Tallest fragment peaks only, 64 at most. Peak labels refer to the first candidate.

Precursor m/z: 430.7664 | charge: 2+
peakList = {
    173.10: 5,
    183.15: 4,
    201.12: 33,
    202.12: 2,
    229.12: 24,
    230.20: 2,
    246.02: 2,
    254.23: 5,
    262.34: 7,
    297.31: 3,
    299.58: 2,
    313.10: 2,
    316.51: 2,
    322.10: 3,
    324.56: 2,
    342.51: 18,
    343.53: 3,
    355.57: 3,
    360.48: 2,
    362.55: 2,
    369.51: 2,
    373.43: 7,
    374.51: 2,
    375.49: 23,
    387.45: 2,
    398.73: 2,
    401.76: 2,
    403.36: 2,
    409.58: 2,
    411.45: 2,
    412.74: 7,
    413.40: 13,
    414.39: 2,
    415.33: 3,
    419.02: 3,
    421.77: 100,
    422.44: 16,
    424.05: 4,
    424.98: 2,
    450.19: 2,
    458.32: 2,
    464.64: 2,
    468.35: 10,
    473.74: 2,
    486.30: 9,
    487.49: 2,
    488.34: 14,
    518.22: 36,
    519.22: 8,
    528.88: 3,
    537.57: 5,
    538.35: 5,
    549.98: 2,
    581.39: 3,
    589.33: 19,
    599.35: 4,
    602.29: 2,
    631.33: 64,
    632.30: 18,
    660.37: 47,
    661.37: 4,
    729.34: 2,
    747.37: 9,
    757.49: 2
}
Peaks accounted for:
488.34 y4
589.33 y5
660.37 y6
747.37 y7
201.12 b2
486.30 b5
599.35 b6
729.34 y7-H2O
183.15 b2-H2O
254.23 b3-H2O
468.35 b5-H2O
581.39 b6-H2O
173.10 a2
421.77 parent-H2O^2
487.49 b5 M+1
661.37 y6 M+1
Assignment: LSATILSR (confidence 90%)
PTMs: none | Calculated mass: 859.5127 Da | Mass error: +6.4 ppm | Explained intensity: 45% | Bond coverage: 6 of 7 | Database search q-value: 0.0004 | Order not shown by the fragments: S7-R8

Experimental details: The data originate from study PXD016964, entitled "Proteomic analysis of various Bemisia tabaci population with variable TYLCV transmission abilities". The biological material was derived from Bemisia tabaci. Sample conditions: material: whole adult insects; medium: cotton seedlings. Digest: trypsin. Recorded on LTQ Orbitrap Velos. Expect fragment mass errors of up to 0.5 m/z.